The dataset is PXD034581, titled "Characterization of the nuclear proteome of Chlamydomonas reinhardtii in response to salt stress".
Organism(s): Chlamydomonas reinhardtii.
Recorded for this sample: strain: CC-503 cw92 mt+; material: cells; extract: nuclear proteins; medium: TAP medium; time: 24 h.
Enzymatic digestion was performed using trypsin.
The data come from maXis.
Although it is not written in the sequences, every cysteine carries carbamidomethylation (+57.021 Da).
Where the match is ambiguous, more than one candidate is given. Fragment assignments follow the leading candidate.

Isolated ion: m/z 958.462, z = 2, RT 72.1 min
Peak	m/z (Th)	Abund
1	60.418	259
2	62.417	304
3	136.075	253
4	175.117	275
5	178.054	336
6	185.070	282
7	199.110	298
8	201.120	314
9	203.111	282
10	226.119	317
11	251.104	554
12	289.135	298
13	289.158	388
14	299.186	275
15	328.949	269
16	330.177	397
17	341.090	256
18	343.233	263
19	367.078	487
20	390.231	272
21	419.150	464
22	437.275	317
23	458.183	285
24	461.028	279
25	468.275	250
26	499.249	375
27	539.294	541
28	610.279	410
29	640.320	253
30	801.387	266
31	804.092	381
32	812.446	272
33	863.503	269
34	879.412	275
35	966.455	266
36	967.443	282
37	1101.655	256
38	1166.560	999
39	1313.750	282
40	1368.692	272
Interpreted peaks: y1 +R = 175.117, y4 +CFQ = 610.279, y7 +LQD = 966.455, y9 +SI = 1166.560, y10++ +L = 640.320, b4-H2O = 419.150, a2 = 251.104, imm Y = 136.075
Sequence: DYTGLSLSILQDCFQR
Reliability: very likely, 90%
Modified residues: only the fixed ones | Molecular formula: C83H130N22O28S | Intensity explained: 26% | Cleavages seen: 5 of 15 | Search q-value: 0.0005 | From protein: BAR domain-containing protein (CHLRE_16g653450v5, A0A2K3CT21) | Species: Chlamydomonas reinhardtii | Residues whose order the peaks leave open: D1-S6, S8-I9, L10-D12, C13-Q15